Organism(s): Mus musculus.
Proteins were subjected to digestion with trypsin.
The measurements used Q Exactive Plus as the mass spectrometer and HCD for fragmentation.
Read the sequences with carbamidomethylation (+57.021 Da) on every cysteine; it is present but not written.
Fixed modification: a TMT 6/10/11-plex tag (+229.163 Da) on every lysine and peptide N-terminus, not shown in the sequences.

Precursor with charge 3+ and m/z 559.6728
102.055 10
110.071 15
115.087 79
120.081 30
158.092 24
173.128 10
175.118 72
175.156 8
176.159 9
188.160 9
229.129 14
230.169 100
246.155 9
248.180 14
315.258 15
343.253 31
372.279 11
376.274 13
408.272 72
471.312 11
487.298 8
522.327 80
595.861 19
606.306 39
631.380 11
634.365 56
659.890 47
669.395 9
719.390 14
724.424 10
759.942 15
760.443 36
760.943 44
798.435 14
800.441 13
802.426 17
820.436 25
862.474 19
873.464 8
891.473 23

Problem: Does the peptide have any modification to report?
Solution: No.

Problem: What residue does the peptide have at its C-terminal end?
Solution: Arginine, R.

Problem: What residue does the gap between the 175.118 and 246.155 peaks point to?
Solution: Delta = 71.037; match: alanine (A) (residue mass 71.037).

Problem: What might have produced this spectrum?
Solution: LKDLDFAGLAR
Chance of being right: 0.99

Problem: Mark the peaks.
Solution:
- 175.118: y1
- 246.155: y2
- 487.298: y5
- 634.365: y6
- 862.474: y8
- 343.253: b1
- 408.272: b3^2
- 522.327: b5^2
- 595.861: b6^2
- 631.380: b7^2
- 659.890: b8^2
- 158.092: y1-NH3
- 229.129: y2-NH3
- 315.258: a1
- 120.081: immonium F
- 230.169: cleaved tag

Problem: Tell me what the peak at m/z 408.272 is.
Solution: m/z 408.272 corresponds to b3^2, i.e. the first 3 residues (LKD), charge 2+.

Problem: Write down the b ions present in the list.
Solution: b1, b3, b5, b6, b7 and b8.

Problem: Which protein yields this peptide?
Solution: ATP-dependent RNA helicase DDX55 (Ddx55, Q6ZPL9), residues 443 to 453.